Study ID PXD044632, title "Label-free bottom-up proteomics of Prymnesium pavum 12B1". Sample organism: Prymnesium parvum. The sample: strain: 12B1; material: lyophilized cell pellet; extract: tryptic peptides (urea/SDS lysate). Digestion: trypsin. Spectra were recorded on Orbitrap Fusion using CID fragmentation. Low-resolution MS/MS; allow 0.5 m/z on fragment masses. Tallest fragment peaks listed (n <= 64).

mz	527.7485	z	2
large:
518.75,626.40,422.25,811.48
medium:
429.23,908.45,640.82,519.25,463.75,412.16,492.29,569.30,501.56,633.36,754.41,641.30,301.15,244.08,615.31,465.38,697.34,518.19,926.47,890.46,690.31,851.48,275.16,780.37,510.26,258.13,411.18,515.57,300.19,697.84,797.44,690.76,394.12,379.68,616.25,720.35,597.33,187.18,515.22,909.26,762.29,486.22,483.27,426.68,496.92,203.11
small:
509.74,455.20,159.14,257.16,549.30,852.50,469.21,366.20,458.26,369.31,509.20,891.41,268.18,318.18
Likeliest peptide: AGDGQGFFQK
How sure: 99%
Modifications: none
Elemental formula: C47H67N13O15
Theoretical neutral mass: 1053.4880 Da
Mass error: -5.2 ppm
Cleavages seen: 9 of 9
Organism: Prymnesium parvum
Order taken from the database: none
Annotated peaks: 244.08 = b3; 257.16 = y2-H2O; 258.13 = y2-NH3; 275.16 = y2; 301.15 = b4; 411.18 = b5-H2O; 412.16 = b5-NH3; 422.25 = y3; 429.23 = b5; 458.26 = a6; 463.75 = y8^2+; 469.21 = b6-NH3; 486.22 = b6; 492.29 = y9^2+; 518.75 = precursor-H2O^2+; 569.30 = y4; 615.31 = b7-H2O; 626.40 = y5; 633.36 = b7; 754.41 = y6; 762.29 = b8-H2O; 780.37 = b8; 811.48 = y7; 890.46 = b9-H2O; 908.45 = b9; 909.26 = b9 isotope; 926.47 = y8